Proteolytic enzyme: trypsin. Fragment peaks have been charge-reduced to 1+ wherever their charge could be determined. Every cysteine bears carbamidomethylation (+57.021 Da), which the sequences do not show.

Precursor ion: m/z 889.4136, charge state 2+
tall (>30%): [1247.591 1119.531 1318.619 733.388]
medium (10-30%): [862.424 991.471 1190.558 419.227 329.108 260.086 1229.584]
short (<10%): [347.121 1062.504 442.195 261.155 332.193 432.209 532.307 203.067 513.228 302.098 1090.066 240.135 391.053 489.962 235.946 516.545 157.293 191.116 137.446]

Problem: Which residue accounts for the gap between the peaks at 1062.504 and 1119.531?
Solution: The interval measures 57.027 and matches glycine (G), residue mass 57.021.

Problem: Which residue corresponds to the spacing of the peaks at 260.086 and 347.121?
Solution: The two peaks differ by 87.035; this matches serine (S), residue mass 87.032.

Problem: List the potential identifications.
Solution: SDGSLAGAGAEEGGSLSAGGK (0.99)

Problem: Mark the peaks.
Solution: [(261.155, "y3"), (332.193, "y4"), (419.227, "y5"), (532.307, "y6"), (733.388, "y9"), (862.424, "y10"), (991.471, "y11"), (1062.504, "y12"), (1119.531, "y13"), (1190.558, "y14"), (1247.591, "y15"), (1318.619, "y16"), (203.067, "b2"), (260.086, "b3"), (347.121, "b4"), (1229.584, "y15-H2O"), (329.108, "b4-H2O"), (442.195, "b5-H2O"), (513.228, "b6-H2O")]

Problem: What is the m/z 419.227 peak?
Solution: m/z 419.227 is y5: the last 5 residues (SAGGK), charge 1+.

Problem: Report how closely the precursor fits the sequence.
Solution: The mass error is 0.0 ppm, as the calculated m/z is 889.4136.